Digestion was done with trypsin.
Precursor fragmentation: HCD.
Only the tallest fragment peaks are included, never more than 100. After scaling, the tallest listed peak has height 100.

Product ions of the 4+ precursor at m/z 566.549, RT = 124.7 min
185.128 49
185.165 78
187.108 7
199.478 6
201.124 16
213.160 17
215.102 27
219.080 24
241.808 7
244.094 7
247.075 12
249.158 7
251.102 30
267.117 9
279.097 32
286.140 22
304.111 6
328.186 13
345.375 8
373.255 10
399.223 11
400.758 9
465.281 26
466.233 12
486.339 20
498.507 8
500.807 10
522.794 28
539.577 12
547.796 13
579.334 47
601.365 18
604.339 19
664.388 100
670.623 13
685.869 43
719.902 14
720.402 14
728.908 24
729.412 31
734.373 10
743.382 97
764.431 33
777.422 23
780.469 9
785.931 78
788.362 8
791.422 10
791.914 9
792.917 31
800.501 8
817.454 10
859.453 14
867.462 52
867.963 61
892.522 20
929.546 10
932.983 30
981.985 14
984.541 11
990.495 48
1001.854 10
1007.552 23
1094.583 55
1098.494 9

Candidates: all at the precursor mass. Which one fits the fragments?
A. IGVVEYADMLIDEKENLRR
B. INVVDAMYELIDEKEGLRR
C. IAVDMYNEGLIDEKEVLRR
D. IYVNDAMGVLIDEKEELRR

C.

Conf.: very strong, 99%
Peak annotations:
400.758 y6++
929.546 y7
465.281 y7++
522.794 y8++
579.334 y9++
664.388 y11++
728.908 y12++
785.931 y13++
867.462 y14++
932.983 y15++
990.495 y16++
185.128 b2
399.223 b4
719.902 y12-H2O++
720.402 y12-NH3++
777.422 y13-NH3++
981.985 y16-NH3++
286.140 internal AVD
729.412 y12++ iso1
867.963 y14++ iso1
Likely co-fragmented peptide: LVDYLSDKYDIVVR/3 at m/z 566.64, with b2 213.160, b3 328.186, y3 373.255, y4 486.339, y5 601.365, y6 764.431, y7 892.522, y8 1007.552, y9 1094.583